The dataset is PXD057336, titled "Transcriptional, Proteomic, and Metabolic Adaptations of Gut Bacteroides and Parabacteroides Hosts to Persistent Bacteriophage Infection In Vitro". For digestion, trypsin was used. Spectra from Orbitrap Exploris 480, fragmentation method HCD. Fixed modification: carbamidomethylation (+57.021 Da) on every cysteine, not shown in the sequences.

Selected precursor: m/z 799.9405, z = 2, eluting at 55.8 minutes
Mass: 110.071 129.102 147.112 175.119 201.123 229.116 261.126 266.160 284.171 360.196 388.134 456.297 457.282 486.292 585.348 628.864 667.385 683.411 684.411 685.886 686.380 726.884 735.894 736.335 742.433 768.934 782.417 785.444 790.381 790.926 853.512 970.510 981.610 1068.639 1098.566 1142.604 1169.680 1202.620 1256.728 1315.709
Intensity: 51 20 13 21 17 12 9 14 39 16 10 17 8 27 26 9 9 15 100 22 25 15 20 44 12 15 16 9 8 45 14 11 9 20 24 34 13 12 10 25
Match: DLNSTSKELTLLHK, 99%
Precursor error: -0.7 ppm
Share of listed intensity explained: 47%
Neutral mass: 1597.866 Da
Stretches of unproven order: E8-L11
Marked peaks: imm H (110.071), y1-H2O+ (129.102), y1+ (147.112), a2+ (201.123), b2+ (229.116), y2-H2O+ (266.160), y2+ (284.171), y10++ (585.348), y11++ (628.864), y12++ (685.886), b13++ (726.884), y13++ (742.433), parent-H2O++ (790.926), y7+ (853.512), y8+ (981.610), y9+ (1068.639), y10+ (1169.680), b11+ (1202.620), y11+ (1256.728), b12+ (1315.709)